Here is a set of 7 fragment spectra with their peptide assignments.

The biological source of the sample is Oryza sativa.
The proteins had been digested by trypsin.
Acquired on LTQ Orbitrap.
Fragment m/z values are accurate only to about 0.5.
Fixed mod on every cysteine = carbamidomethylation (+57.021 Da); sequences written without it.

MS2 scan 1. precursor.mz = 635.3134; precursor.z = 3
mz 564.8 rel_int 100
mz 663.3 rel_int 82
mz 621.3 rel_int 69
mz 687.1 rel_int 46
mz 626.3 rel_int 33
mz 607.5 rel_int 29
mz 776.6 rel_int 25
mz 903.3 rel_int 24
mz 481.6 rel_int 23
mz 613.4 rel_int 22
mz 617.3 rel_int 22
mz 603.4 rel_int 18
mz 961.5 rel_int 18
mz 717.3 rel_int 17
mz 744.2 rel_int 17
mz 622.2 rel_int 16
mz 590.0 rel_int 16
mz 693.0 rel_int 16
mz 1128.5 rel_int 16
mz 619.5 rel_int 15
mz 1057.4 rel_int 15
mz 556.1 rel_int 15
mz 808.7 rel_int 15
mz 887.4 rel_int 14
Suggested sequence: KTMEINPENAIMDELR
Certainty: 99%
Also possible: nothing close
Calculated mass: 1902.9179 Da | Measured neutral mass: 1902.918 Da
Labelled peaks:
mz 564.8 rel_int 100 ann b10 2+
mz 663.3 rel_int 82 ann y5
mz 621.3 rel_int 69 ann b11 2+
mz 687.1 rel_int 46 ann b12 2+
mz 626.3 rel_int 33 ann ?
mz 607.5 rel_int 29 ann ?
mz 776.6 rel_int 25 ann y6
mz 903.3 rel_int 24 ann ?
mz 481.6 rel_int 23 ann y8 2+
mz 613.4 rel_int 22 ann ?
mz 617.3 rel_int 22 ann ?
mz 603.4 rel_int 18 ann b5
mz 961.5 rel_int 18 ann y8
mz 717.3 rel_int 17 ann b6
mz 744.2 rel_int 17 ann b13 2+
mz 622.2 rel_int 16 ann ?
mz 590.0 rel_int 16 ann ?
mz 693.0 rel_int 16 ann ?
mz 1128.5 rel_int 16 ann b10
mz 619.5 rel_int 15 ann ?
mz 1057.4 rel_int 15 ann b9
mz 556.1 rel_int 15 ann b10-H2O 2+ or b10-NH3 2+
mz 808.7 rel_int 15 ann b14 2+
mz 887.4 rel_int 14 ann ?

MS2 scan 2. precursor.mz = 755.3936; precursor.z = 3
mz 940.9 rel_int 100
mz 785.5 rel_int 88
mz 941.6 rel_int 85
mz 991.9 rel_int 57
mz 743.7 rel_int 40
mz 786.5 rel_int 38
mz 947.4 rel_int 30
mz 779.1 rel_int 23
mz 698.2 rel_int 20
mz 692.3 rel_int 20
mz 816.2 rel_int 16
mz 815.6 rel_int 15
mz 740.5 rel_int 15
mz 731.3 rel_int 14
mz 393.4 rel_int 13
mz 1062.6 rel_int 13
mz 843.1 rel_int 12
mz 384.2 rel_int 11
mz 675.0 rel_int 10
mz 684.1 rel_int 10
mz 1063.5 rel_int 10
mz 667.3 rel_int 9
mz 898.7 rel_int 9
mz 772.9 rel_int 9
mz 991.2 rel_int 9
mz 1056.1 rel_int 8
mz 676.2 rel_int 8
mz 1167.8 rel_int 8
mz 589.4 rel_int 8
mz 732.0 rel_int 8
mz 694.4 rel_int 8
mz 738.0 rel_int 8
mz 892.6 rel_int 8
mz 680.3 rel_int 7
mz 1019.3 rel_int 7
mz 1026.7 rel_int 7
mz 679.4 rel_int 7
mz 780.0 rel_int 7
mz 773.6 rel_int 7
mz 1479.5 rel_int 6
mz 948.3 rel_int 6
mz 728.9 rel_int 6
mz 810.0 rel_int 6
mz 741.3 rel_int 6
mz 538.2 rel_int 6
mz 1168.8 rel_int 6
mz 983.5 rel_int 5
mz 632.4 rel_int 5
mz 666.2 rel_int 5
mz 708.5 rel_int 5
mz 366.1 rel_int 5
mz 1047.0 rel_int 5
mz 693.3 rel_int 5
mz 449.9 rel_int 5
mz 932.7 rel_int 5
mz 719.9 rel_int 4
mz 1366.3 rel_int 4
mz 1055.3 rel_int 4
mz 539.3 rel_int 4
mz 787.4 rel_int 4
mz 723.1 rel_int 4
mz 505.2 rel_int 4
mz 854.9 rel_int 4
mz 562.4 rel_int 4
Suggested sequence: GPQTPVNPNWFQLPVGYHGR
Certainty: 99%
Also possible: nothing close
Calculated mass: 2263.1287 Da | Measured neutral mass: 2263.159 Da
Labelled peaks:
mz 940.9 rel_int 100 ann y16 2+
mz 785.5 rel_int 88 ann y7
mz 941.6 rel_int 85 ann ?
mz 991.9 rel_int 57 ann y17 2+
mz 743.7 rel_int 40 ann ?
mz 786.5 rel_int 38 ann y7 M+1
mz 947.4 rel_int 30 ann ?
mz 779.1 rel_int 23 ann ?
mz 698.2 rel_int 20 ann ?
mz 692.3 rel_int 20 ann ?
mz 816.2 rel_int 16 ann ?
mz 815.6 rel_int 15 ann ?
mz 740.5 rel_int 15 ann b13 2+
mz 731.3 rel_int 14 ann ?
mz 393.4 rel_int 13 ann y7 2+
mz 1062.6 rel_int 13 ann ?
mz 843.1 rel_int 12 ann y14 2+
mz 384.2 rel_int 11 ann b4
mz 675.0 rel_int 10 ann b12-H2O 2+
mz 684.1 rel_int 10 ann b12 2+
mz 1063.5 rel_int 10 ann ?
mz 667.3 rel_int 9 ann ?
mz 898.7 rel_int 9 ann y8
mz 772.9 rel_int 9 ann ?
mz 991.2 rel_int 9 ann ?
mz 1056.1 rel_int 8 ann ?
mz 676.2 rel_int 8 ann ?
mz 1167.8 rel_int 8 ann ?
mz 589.4 rel_int 8 ann y5
mz 732.0 rel_int 8 ann ?
mz 694.4 rel_int 8 ann b7
mz 738.0 rel_int 8 ann ?
mz 892.6 rel_int 8 ann y15 2+
mz 680.3 rel_int 7 ann y11 2+
mz 1019.3 rel_int 7 ann ?
mz 1026.7 rel_int 7 ann y9
mz 679.4 rel_int 7 ann ?
mz 780.0 rel_int 7 ann ?
mz 773.6 rel_int 7 ann ?
mz 1479.5 rel_int 6 ann ?
mz 948.3 rel_int 6 ann ?
mz 728.9 rel_int 6 ann ?
mz 810.0 rel_int 6 ann ?
mz 741.3 rel_int 6 ann ?
mz 538.2 rel_int 6 ann ?
mz 1168.8 rel_int 6 ann ?
mz 983.5 rel_int 5 ann ?
mz 632.4 rel_int 5 ann ?
mz 666.2 rel_int 5 ann ?
mz 708.5 rel_int 5 ann ?
mz 366.1 rel_int 5 ann ?
mz 1047.0 rel_int 5 ann ?
mz 693.3 rel_int 5 ann ?
mz 449.9 rel_int 5 ann y8 2+
mz 932.7 rel_int 5 ann ?
mz 719.9 rel_int 4 ann ?
mz 1366.3 rel_int 4 ann ?
mz 1055.3 rel_int 4 ann ?
mz 539.3 rel_int 4 ann ?
mz 787.4 rel_int 4 ann ?
mz 723.1 rel_int 4 ann ?
mz 505.2 rel_int 4 ann ?
mz 854.9 rel_int 4 ann ?
mz 562.4 rel_int 4 ann ?

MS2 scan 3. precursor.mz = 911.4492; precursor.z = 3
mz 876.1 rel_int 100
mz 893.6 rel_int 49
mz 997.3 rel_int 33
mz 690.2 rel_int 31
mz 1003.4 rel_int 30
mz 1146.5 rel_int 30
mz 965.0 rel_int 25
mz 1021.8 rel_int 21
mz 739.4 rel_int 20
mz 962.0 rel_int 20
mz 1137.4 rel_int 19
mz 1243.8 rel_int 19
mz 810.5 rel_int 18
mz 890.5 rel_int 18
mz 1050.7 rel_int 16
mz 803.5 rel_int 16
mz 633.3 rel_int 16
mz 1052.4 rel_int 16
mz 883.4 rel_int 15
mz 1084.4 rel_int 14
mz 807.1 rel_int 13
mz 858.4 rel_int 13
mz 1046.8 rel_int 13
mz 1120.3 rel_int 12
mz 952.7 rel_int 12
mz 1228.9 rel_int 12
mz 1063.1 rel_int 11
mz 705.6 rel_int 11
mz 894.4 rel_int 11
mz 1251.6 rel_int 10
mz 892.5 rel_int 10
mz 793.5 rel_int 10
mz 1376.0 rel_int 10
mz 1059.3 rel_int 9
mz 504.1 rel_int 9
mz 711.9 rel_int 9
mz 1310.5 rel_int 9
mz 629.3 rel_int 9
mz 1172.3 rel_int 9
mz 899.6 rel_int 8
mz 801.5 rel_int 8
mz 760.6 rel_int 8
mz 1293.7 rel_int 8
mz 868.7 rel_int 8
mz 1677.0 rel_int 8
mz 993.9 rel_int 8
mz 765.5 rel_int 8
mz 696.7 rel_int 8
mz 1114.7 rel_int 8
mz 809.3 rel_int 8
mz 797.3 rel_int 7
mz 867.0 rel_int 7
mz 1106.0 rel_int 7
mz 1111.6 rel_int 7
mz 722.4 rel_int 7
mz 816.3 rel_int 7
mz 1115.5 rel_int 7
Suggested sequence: NINVNAIAPGFIASDMTAELGEDLEK
Certainty: 90%
Also possible: nothing close
Calculated mass: 2731.3375 Da | Measured neutral mass: 2731.326 Da
Labelled peaks:
mz 876.1 rel_int 100 ann y16-H2O 2+
mz 893.6 rel_int 49 ann ?
mz 997.3 rel_int 33 ann y19 2+
mz 690.2 rel_int 31 ann y6
mz 1003.4 rel_int 30 ann y9
mz 1146.5 rel_int 30 ann y22 2+
mz 965.0 rel_int 25 ann ?
mz 1021.8 rel_int 21 ann b20 2+
mz 739.4 rel_int 20 ann b7
mz 962.0 rel_int 20 ann y18 2+
mz 1137.4 rel_int 19 ann ?
mz 1243.8 rel_int 19 ann ?
mz 810.5 rel_int 18 ann b8
mz 890.5 rel_int 18 ann b9-NH3
mz 1050.7 rel_int 16 ann b21 2+
mz 803.5 rel_int 16 ann y7
mz 633.3 rel_int 16 ann y5
mz 1052.4 rel_int 16 ann ?
mz 883.4 rel_int 15 ann ?
mz 1084.4 rel_int 14 ann ?
mz 807.1 rel_int 13 ann ?
mz 858.4 rel_int 13 ann ?
mz 1046.8 rel_int 13 ann ?
mz 1120.3 rel_int 12 ann ?
mz 952.7 rel_int 12 ann ?
mz 1228.9 rel_int 12 ann ?
mz 1063.1 rel_int 11 ann ?
mz 705.6 rel_int 11 ann ?
mz 894.4 rel_int 11 ann ?
mz 1251.6 rel_int 10 ann ?
mz 892.5 rel_int 10 ann ?
mz 793.5 rel_int 10 ann b8-NH3
mz 1376.0 rel_int 10 ann ?
mz 1059.3 rel_int 9 ann ?
mz 504.1 rel_int 9 ann y4
mz 711.9 rel_int 9 ann ?
mz 1310.5 rel_int 9 ann ?
mz 629.3 rel_int 9 ann ?
mz 1172.3 rel_int 9 ann ?
mz 899.6 rel_int 8 ann ?
mz 801.5 rel_int 8 ann ?
mz 760.6 rel_int 8 ann ?
mz 1293.7 rel_int 8 ann b25 2+
mz 868.7 rel_int 8 ann ?
mz 1677.0 rel_int 8 ann ?
mz 993.9 rel_int 8 ann ?
mz 765.5 rel_int 8 ann ?
mz 696.7 rel_int 8 ann ?
mz 1114.7 rel_int 8 ann ?
mz 809.3 rel_int 8 ann ?
mz 797.3 rel_int 7 ann ?
mz 867.0 rel_int 7 ann ?
mz 1106.0 rel_int 7 ann b22-H2O 2+
mz 1111.6 rel_int 7 ann b11
mz 722.4 rel_int 7 ann b7-NH3
mz 816.3 rel_int 7 ann ?
mz 1115.5 rel_int 7 ann ?

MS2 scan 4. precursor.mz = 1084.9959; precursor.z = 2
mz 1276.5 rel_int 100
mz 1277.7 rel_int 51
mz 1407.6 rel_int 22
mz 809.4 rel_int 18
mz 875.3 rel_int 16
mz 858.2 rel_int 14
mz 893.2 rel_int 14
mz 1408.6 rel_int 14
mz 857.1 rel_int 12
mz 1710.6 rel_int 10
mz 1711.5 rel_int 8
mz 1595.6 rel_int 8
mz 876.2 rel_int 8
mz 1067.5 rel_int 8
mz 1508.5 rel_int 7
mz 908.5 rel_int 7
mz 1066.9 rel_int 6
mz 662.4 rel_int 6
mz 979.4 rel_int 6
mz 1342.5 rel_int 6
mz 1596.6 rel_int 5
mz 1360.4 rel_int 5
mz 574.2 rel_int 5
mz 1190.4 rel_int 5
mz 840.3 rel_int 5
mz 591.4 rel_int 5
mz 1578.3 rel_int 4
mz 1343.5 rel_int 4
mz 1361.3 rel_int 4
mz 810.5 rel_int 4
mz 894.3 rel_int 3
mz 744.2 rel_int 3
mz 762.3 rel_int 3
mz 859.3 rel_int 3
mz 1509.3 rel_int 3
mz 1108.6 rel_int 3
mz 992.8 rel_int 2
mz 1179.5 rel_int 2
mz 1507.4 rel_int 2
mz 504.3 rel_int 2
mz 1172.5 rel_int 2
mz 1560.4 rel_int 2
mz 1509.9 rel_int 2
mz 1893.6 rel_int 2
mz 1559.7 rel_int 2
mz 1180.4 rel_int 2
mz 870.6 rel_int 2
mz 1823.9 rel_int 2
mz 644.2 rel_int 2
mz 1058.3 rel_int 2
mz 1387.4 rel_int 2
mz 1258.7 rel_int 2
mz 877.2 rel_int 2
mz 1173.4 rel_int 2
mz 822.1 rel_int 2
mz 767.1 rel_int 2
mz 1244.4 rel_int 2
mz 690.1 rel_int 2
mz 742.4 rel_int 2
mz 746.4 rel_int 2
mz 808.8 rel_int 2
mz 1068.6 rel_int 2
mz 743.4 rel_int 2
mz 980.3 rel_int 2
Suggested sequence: ANCIDSTMPAEAVFASEVEK
Certainty: 99%
Also possible: nothing close
Calculated mass: 2167.9766 Da | Measured neutral mass: 2167.977 Da
Labelled peaks:
mz 1276.5 rel_int 100 ann y12
mz 1277.7 rel_int 51 ann y12 M+1
mz 1407.6 rel_int 22 ann y13
mz 809.4 rel_int 18 ann y7
mz 875.3 rel_int 16 ann b8-H2O
mz 858.2 rel_int 14 ann ?
mz 893.2 rel_int 14 ann b8
mz 1408.6 rel_int 14 ann y13 M+1
mz 857.1 rel_int 12 ann ?
mz 1710.6 rel_int 10 ann y16
mz 1711.5 rel_int 8 ann y16 M+1
mz 1595.6 rel_int 8 ann y15
mz 876.2 rel_int 8 ann ?
mz 1067.5 rel_int 8 ann ?
mz 1508.5 rel_int 7 ann y14
mz 908.5 rel_int 7 ann y8
mz 1066.9 rel_int 6 ann ?
mz 662.4 rel_int 6 ann y6
mz 979.4 rel_int 6 ann y9
mz 1342.5 rel_int 6 ann b13-H2O
mz 1596.6 rel_int 5 ann y15 M+1
mz 1360.4 rel_int 5 ann b13
mz 574.2 rel_int 5 ann ?
mz 1190.4 rel_int 5 ann b11
mz 840.3 rel_int 5 ann ?
mz 591.4 rel_int 5 ann y5
mz 1578.3 rel_int 4 ann ?
mz 1343.5 rel_int 4 ann ?
mz 1361.3 rel_int 4 ann b13 M+1
mz 810.5 rel_int 4 ann y7 M+1
mz 894.3 rel_int 3 ann b8 M+1
mz 744.2 rel_int 3 ann b7-H2O
mz 762.3 rel_int 3 ann b7
mz 859.3 rel_int 3 ann ?
mz 1509.3 rel_int 3 ann y14 M+1
mz 1108.6 rel_int 3 ann y10
mz 992.8 rel_int 2 ann ?
mz 1179.5 rel_int 2 ann y11
mz 1507.4 rel_int 2 ann b14
mz 504.3 rel_int 2 ann y4
mz 1172.5 rel_int 2 ann b11-H2O
mz 1560.4 rel_int 2 ann b15-H2O
mz 1509.9 rel_int 2 ann ?
mz 1893.6 rel_int 2 ann b18
mz 1559.7 rel_int 2 ann ?
mz 1180.4 rel_int 2 ann y11 M+1
mz 870.6 rel_int 2 ann ?
mz 1823.9 rel_int 2 ann ?
mz 644.2 rel_int 2 ann ?
mz 1058.3 rel_int 2 ann ?
mz 1387.4 rel_int 2 ann ?
mz 1258.7 rel_int 2 ann ?
mz 877.2 rel_int 2 ann ?
mz 1173.4 rel_int 2 ann ?
mz 822.1 rel_int 2 ann ?
mz 767.1 rel_int 2 ann ?
mz 1244.4 rel_int 2 ann ?
mz 690.1 rel_int 2 ann ?
mz 742.4 rel_int 2 ann ?
mz 746.4 rel_int 2 ann ?
mz 808.8 rel_int 2 ann ?
mz 1068.6 rel_int 2 ann ?
mz 743.4 rel_int 2 ann ?
mz 980.3 rel_int 2 ann y9 M+1

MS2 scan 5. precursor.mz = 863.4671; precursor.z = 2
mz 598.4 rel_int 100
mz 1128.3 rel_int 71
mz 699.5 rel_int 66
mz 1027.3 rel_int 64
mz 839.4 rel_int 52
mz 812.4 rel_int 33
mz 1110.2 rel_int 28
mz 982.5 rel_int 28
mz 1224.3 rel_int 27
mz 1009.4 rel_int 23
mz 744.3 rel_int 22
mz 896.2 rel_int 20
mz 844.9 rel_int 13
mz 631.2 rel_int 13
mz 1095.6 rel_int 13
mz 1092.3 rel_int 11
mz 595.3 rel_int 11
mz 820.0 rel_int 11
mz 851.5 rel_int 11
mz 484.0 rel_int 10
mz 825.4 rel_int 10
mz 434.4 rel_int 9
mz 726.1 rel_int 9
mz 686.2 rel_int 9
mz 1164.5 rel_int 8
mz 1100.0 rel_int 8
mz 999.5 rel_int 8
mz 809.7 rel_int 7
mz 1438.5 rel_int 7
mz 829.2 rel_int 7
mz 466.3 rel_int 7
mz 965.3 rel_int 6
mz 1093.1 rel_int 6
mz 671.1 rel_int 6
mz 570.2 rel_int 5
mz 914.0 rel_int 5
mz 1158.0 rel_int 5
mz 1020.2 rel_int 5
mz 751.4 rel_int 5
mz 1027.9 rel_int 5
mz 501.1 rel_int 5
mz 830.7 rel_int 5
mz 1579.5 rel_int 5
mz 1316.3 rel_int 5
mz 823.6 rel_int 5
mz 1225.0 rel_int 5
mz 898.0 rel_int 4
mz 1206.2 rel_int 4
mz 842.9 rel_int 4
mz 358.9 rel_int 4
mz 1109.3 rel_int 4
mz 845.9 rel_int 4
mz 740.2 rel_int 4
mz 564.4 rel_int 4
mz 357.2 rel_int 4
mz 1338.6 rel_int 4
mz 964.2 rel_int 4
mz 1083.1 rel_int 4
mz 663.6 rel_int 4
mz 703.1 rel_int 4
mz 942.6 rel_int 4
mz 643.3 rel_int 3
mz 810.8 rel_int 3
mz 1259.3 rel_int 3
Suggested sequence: TGEDVEILGLTPSGPLK
Certainty: 99%
Also possible: nothing close
Calculated mass: 1724.9196 Da | Organism: Oryza sativa | Measured neutral mass: 1724.920 Da
Labelled peaks:
mz 598.4 rel_int 100 ann y6
mz 1128.3 rel_int 71 ann b11
mz 699.5 rel_int 66 ann y7
mz 1027.3 rel_int 64 ann b10
mz 839.4 rel_int 52 ann b8-H2O
mz 812.4 rel_int 33 ann y8
mz 1110.2 rel_int 28 ann ?
mz 982.5 rel_int 28 ann y10
mz 1224.3 rel_int 27 ann ?
mz 1009.4 rel_int 23 ann b10-H2O
mz 744.3 rel_int 22 ann b7
mz 896.2 rel_int 20 ann b9-H2O
mz 844.9 rel_int 13 ann ?
mz 631.2 rel_int 13 ann b6
mz 1095.6 rel_int 13 ann y11
mz 1092.3 rel_int 11 ann ?
mz 595.3 rel_int 11 ann ?
mz 820.0 rel_int 11 ann ?
mz 851.5 rel_int 11 ann y9-H2O
mz 484.0 rel_int 10 ann b5-H2O
mz 825.4 rel_int 10 ann ?
mz 434.4 rel_int 9 ann ?
mz 726.1 rel_int 9 ann b7-H2O
mz 686.2 rel_int 9 ann ?
mz 1164.5 rel_int 8 ann ?
mz 1100.0 rel_int 8 ann ?
mz 999.5 rel_int 8 ann a10
mz 809.7 rel_int 7 ann ?
mz 1438.5 rel_int 7 ann ?
mz 829.2 rel_int 7 ann ?
mz 466.3 rel_int 7 ann ?
mz 965.3 rel_int 6 ann ?
mz 1093.1 rel_int 6 ann ?
mz 671.1 rel_int 6 ann ?
mz 570.2 rel_int 5 ann ?
mz 914.0 rel_int 5 ann ?
mz 1158.0 rel_int 5 ann ?
mz 1020.2 rel_int 5 ann ?
mz 751.4 rel_int 5 ann ?
mz 1027.9 rel_int 5 ann ?
mz 501.1 rel_int 5 ann y5
mz 830.7 rel_int 5 ann ?
mz 1579.5 rel_int 5 ann b16
mz 1316.3 rel_int 5 ann ?
mz 823.6 rel_int 5 ann ?
mz 1225.0 rel_int 5 ann ?
mz 898.0 rel_int 4 ann ?
mz 1206.2 rel_int 4 ann ?
mz 842.9 rel_int 4 ann ?
mz 358.9 rel_int 4 ann ?
mz 1109.3 rel_int 4 ann ?
mz 845.9 rel_int 4 ann ?
mz 740.2 rel_int 4 ann ?
mz 564.4 rel_int 4 ann ?
mz 357.2 rel_int 4 ann y3
mz 1338.6 rel_int 4 ann ?
mz 964.2 rel_int 4 ann ?
mz 1083.1 rel_int 4 ann ?
mz 663.6 rel_int 4 ann ?
mz 703.1 rel_int 4 ann ?
mz 942.6 rel_int 4 ann ?
mz 643.3 rel_int 3 ann ?
mz 810.8 rel_int 3 ann ?
mz 1259.3 rel_int 3 ann ?

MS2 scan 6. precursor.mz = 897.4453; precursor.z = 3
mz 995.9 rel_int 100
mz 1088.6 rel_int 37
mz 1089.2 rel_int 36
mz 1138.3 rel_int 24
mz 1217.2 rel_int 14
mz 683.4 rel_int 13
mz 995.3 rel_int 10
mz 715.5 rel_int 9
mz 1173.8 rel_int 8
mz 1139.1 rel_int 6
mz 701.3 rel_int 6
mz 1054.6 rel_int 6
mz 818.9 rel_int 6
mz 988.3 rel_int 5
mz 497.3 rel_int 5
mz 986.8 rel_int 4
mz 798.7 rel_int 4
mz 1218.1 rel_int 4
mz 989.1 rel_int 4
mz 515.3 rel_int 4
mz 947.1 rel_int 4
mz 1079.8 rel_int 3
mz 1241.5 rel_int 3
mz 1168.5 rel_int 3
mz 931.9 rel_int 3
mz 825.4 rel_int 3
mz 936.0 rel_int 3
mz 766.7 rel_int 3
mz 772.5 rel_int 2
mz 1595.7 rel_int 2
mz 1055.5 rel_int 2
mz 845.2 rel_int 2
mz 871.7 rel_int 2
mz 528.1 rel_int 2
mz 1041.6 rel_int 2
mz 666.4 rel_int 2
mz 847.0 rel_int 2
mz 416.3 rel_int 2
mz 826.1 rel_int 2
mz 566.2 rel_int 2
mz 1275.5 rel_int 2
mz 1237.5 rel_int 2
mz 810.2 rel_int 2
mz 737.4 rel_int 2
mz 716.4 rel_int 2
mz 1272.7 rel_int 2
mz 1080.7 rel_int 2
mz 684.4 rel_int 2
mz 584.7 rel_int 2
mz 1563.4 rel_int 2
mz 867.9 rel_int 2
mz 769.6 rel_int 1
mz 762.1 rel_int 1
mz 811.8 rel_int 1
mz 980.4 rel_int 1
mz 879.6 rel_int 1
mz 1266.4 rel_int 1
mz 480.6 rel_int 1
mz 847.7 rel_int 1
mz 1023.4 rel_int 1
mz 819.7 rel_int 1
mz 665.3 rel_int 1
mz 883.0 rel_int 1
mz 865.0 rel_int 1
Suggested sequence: TGVSAVWPGWGHASENPELPDALTAK
Certainty: 99%
Also possible: nothing close
Calculated mass: 2689.3136 Da | Organism: Oryza sativa | Measured neutral mass: 2689.314 Da
Labelled peaks:
mz 995.9 rel_int 100 ann y19 2+
mz 1088.6 rel_int 37 ann y20 2+
mz 1089.2 rel_int 36 ann ?
mz 1138.3 rel_int 24 ann y21 2+
mz 1217.2 rel_int 14 ann y23 2+
mz 683.4 rel_int 13 ann b7-H2O
mz 995.3 rel_int 10 ann ?
mz 715.5 rel_int 9 ann y7
mz 1173.8 rel_int 8 ann y22 2+
mz 1139.1 rel_int 6 ann ?
mz 701.3 rel_int 6 ann b7
mz 1054.6 rel_int 6 ann y10
mz 818.9 rel_int 6 ann b16 2+
mz 988.3 rel_int 5 ann ?
mz 497.3 rel_int 5 ann b6-H2O
mz 986.8 rel_int 4 ann ?
mz 798.7 rel_int 4 ann b8
mz 1218.1 rel_int 4 ann ?
mz 989.1 rel_int 4 ann ?
mz 515.3 rel_int 4 ann b6
mz 947.1 rel_int 4 ann y18 2+
mz 1079.8 rel_int 3 ann ?
mz 1241.5 rel_int 3 ann ?
mz 1168.5 rel_int 3 ann y11
mz 931.9 rel_int 3 ann b18 2+
mz 825.4 rel_int 3 ann y16 2+
mz 936.0 rel_int 3 ann ?
mz 766.7 rel_int 3 ann ?
mz 772.5 rel_int 2 ann ?
mz 1595.7 rel_int 2 ann ?
mz 1055.5 rel_int 2 ann y10 M+1
mz 845.2 rel_int 2 ann ?
mz 871.7 rel_int 2 ann ?
mz 528.1 rel_int 2 ann ?
mz 1041.6 rel_int 2 ann ?
mz 666.4 rel_int 2 ann ?
mz 847.0 rel_int 2 ann ?
mz 416.3 rel_int 2 ann ?
mz 826.1 rel_int 2 ann ?
mz 566.2 rel_int 2 ann ?
mz 1275.5 rel_int 2 ann ?
mz 1237.5 rel_int 2 ann ?
mz 810.2 rel_int 2 ann ?
mz 737.4 rel_int 2 ann ?
mz 716.4 rel_int 2 ann y7 M+1
mz 1272.7 rel_int 2 ann ?
mz 1080.7 rel_int 2 ann ?
mz 684.4 rel_int 2 ann b7-H2O M+1
mz 584.7 rel_int 2 ann ?
mz 1563.4 rel_int 2 ann ?
mz 867.9 rel_int 2 ann ?
mz 769.6 rel_int 1 ann ?
mz 762.1 rel_int 1 ann ?
mz 811.8 rel_int 1 ann ?
mz 980.4 rel_int 1 ann ?
mz 879.6 rel_int 1 ann ?
mz 1266.4 rel_int 1 ann ?
mz 480.6 rel_int 1 ann ?
mz 847.7 rel_int 1 ann ?
mz 1023.4 rel_int 1 ann ?
mz 819.7 rel_int 1 ann ?
mz 665.3 rel_int 1 ann ?
mz 883.0 rel_int 1 ann ?
mz 865.0 rel_int 1 ann ?

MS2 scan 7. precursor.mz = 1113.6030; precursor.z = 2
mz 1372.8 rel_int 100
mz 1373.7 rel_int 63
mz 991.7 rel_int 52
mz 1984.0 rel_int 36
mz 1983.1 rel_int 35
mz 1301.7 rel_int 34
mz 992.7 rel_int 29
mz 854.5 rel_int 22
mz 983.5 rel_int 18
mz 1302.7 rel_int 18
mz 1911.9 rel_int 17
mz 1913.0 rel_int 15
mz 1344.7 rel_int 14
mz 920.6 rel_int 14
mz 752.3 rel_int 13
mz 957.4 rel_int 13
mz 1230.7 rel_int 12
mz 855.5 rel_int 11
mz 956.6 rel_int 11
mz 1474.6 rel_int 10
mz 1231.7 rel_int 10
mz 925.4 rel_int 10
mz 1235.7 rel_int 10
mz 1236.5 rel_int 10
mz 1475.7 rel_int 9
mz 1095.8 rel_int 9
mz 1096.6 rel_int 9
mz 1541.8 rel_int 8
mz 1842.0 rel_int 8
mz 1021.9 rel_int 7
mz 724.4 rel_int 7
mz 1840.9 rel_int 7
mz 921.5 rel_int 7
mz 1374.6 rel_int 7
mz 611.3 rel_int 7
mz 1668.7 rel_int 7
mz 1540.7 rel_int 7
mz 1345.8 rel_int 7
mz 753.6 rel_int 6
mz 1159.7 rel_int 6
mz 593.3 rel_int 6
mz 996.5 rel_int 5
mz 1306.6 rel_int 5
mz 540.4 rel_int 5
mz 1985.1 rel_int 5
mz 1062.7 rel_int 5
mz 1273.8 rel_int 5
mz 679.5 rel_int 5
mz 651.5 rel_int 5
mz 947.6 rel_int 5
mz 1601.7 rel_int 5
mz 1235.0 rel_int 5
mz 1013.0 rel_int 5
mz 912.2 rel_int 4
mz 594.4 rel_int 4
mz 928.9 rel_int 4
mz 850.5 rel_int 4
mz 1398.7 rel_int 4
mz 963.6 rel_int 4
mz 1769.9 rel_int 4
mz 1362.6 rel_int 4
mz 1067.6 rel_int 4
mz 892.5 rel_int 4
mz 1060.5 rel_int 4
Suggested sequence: LAQGPREPAAPAAAAPAQTAAAPK
Certainty: 99%
Also possible: nothing close
Calculated mass: 2225.1917 Da | Organism: Oryza sativa | Measured neutral mass: 2225.191 Da
Labelled peaks:
mz 1372.8 rel_int 100 ann b15
mz 1373.7 rel_int 63 ann b15 M+1
mz 991.7 rel_int 52 ann b10
mz 1984.0 rel_int 36 ann b22 M+1
mz 1983.1 rel_int 35 ann b22
mz 1301.7 rel_int 34 ann b14
mz 992.7 rel_int 29 ann b10 M+1
mz 854.5 rel_int 22 ann y9
mz 983.5 rel_int 18 ann ?
mz 1302.7 rel_int 18 ann b14 M+1
mz 1911.9 rel_int 17 ann b21
mz 1913.0 rel_int 15 ann b21 M+1
mz 1344.7 rel_int 14 ann a15
mz 920.6 rel_int 14 ann b9
mz 752.3 rel_int 13 ann b7
mz 957.4 rel_int 13 ann y21 2+
mz 1230.7 rel_int 12 ann b13
mz 855.5 rel_int 11 ann y9 M+1
mz 956.6 rel_int 11 ann b21 2+
mz 1474.6 rel_int 10 ann y17
mz 1231.7 rel_int 10 ann b13 M+1
mz 925.4 rel_int 10 ann y10
mz 1235.7 rel_int 10 ann y14
mz 1236.5 rel_int 10 ann y14 M+1
mz 1475.7 rel_int 9 ann y17 M+1
mz 1095.8 rel_int 9 ann ?
mz 1096.6 rel_int 9 ann ?
mz 1541.8 rel_int 8 ann b17 M+1
mz 1842.0 rel_int 8 ann b20 M+1
mz 1021.9 rel_int 7 ann ?
mz 724.4 rel_int 7 ann a7
mz 1840.9 rel_int 7 ann b20
mz 921.5 rel_int 7 ann b9 M+1
mz 1374.6 rel_int 7 ann ?
mz 611.3 rel_int 7 ann ?
mz 1668.7 rel_int 7 ann b18
mz 1540.7 rel_int 7 ann b17
mz 1345.8 rel_int 7 ann ?
mz 753.6 rel_int 6 ann ?
mz 1159.7 rel_int 6 ann b12
mz 593.3 rel_int 6 ann ?
mz 996.5 rel_int 5 ann y11
mz 1306.6 rel_int 5 ann y15
mz 540.4 rel_int 5 ann y6-H2O
mz 1985.1 rel_int 5 ann ?
mz 1062.7 rel_int 5 ann ?
mz 1273.8 rel_int 5 ann a14
mz 679.5 rel_int 5 ann ?
mz 651.5 rel_int 5 ann ?
mz 947.6 rel_int 5 ann ?
mz 1601.7 rel_int 5 ann ?
mz 1235.0 rel_int 5 ann ?
mz 1013.0 rel_int 5 ann ?
mz 912.2 rel_int 4 ann ?
mz 594.4 rel_int 4 ann ?
mz 928.9 rel_int 4 ann y20 2+
mz 850.5 rel_int 4 ann ?
mz 1398.7 rel_int 4 ann ?
mz 963.6 rel_int 4 ann a10
mz 1769.9 rel_int 4 ann b19
mz 1362.6 rel_int 4 ann ?
mz 1067.6 rel_int 4 ann y12
mz 892.5 rel_int 4 ann a9
mz 1060.5 rel_int 4 ann a11